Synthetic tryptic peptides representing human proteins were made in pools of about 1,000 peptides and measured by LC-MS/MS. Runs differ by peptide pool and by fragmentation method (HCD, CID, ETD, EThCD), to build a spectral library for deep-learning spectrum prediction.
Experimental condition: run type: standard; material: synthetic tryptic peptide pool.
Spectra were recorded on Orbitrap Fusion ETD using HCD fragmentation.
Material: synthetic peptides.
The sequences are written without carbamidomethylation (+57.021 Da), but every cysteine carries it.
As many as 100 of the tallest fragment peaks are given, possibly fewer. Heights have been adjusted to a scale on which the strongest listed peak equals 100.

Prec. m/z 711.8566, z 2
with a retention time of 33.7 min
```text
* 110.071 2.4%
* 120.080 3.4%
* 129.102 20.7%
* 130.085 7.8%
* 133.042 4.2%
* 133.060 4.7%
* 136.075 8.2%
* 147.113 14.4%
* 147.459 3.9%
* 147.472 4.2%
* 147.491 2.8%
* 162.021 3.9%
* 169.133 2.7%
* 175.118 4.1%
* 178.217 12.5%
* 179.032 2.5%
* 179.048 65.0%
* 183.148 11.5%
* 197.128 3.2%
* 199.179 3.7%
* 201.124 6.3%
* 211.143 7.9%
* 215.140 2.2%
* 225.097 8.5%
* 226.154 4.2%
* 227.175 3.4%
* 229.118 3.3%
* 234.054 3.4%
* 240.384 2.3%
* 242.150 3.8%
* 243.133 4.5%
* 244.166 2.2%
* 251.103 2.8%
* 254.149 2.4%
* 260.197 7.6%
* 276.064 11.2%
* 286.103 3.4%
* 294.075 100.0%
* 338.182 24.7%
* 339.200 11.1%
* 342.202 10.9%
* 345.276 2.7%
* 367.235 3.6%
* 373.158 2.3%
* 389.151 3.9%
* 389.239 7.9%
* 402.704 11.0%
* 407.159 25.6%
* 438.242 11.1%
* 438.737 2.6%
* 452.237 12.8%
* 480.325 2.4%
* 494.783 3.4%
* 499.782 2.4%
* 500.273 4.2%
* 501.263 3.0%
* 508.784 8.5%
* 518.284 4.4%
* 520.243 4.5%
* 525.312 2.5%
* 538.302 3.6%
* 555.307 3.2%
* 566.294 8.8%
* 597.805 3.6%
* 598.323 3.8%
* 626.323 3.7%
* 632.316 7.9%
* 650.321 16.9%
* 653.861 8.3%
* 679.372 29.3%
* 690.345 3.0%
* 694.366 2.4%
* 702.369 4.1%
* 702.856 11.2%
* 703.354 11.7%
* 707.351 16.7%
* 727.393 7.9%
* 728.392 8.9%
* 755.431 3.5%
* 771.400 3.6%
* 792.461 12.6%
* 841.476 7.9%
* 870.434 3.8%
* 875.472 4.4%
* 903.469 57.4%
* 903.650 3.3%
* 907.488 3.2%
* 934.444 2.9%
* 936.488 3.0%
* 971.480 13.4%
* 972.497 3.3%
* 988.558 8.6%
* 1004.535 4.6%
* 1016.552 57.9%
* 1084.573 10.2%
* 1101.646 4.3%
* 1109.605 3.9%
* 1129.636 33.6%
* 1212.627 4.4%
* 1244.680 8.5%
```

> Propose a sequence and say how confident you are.
SHLPSQGPVIIDC
How sure: 0.99
Close rivals: none in contention

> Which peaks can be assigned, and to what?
[(110.071, "immonium H"), (133.042, "immonium C(cam)"), (169.133, "int. PV-CO"), (179.048, "y(1)+"), (183.148, "int. LP-CO"), (197.128, "int. PV"), (199.179, "int. II-CO"), (201.124, "int. ID-CO"), (211.143, "int. LP"), (225.097, "b(2)+"), (227.175, "int. II"), (229.118, "int. ID"), (254.149, "int. GPV"), (276.064, "y(2)-H2O+"), (294.075, "y(2)+"), (338.182, "b(3)+"), (342.202, "int. IID"), (367.235, "int. GPVI"), (389.151, "y(3)-H2O+"), (402.704, "b(8)++"), (407.159, "y(3)+"), (452.237, "b(9)++"), (508.784, "b(10)++"), (520.243, "y(4)+"), (566.294, "int. PSQGPV"), (632.316, "b(6)-H2O+"), (650.321, "b(6)+"), (702.856, "prec-H2O++"), (703.354, "prec-H2O++ isotope"), (707.351, "b(7)+"), (875.472, "a(9)+"), (903.469, "b(9)+"), (988.558, "a(10)+"), (1016.552, "b(10)+"), (1101.646, "a(11)+"), (1129.636, "b(11)+")]

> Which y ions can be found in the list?
y1, y2, y3 and y4.

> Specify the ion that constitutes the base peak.
m/z 294.075: y(2)+, the last 2 residues (DC), charge 1+.

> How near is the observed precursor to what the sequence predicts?
Since the calculated m/z is 711.8559, the error works out to +0.9 ppm.